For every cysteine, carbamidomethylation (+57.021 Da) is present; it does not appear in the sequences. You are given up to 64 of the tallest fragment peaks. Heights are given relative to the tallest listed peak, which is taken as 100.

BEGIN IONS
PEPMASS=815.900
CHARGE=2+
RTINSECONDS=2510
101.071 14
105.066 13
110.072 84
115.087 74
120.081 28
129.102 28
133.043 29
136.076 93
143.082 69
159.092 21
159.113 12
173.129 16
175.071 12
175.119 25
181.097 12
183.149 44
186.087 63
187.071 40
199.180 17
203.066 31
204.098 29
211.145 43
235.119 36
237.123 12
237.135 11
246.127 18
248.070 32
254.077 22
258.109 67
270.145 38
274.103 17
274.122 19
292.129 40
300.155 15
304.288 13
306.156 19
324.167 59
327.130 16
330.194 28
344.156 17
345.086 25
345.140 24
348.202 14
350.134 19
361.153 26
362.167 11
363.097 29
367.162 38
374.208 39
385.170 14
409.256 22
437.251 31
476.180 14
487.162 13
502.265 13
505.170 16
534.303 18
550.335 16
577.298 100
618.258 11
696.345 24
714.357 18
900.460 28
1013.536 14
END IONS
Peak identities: 204.10 is y2 +QG | 367.16 is y3 +Y | 577.30 is y5 +PL | 714.36 is y6 +H | 900.46 is y8 +SV | 1013.54 is y9 +I | 143.08 is b2 +AA | 258.11 is b3 +D | 345.14 is b4 +S | 505.17 is b5 +C | 618.26 is b6 +L | 186.09 is y2-H2O | 187.07 is y2-NH3 | 350.13 is y3-NH3 | 327.13 is b4-H2O | 487.16 is b5-H2O | 115.09 is a2 | 175.07 is int(DS-CO) | 183.15 is int(PL-CO) | 203.07 is int(DS) | 211.15 is int(PL) | 235.12 is int(HP) | 237.14 is int(VH) | 246.13 is int(CL-CO) | 248.07 is int(SC) | 274.10 is int(ADS) | 274.12 is int(CL) | 292.13 is int(YQ) | 306.16 is int(SVH-H2O) | 324.17 is int(SVH) | 345.09 is int(DSC-H2O) | 348.20 is int(HPL) | 361.15 is int(SCL) | 363.10 is int(DSC) | 374.21 is int(PLY) | 437.25 is int(ISVH) | 476.18 is int(DSCL) | 502.27 is int(PLYQ) | 101.07 is imm. Q | 110.07 is imm. H | 133.04 is imm. C(cam) | 136.08 is imm. Y
Ranking:
  AADSCLISVHPLYQG, secure
Mods: only the fixed ones | Explained intensity: 77% | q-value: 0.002 | Precursor neutral mass: 1629.785 Da | Peptide ends: one end was not made by the enzyme

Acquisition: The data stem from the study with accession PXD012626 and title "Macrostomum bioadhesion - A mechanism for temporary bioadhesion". Taxon: Macrostomum lignano. The sample: strain: DV1. Protease: trypsin. Mass spectrometer Q Exactive, fragmentation HCD.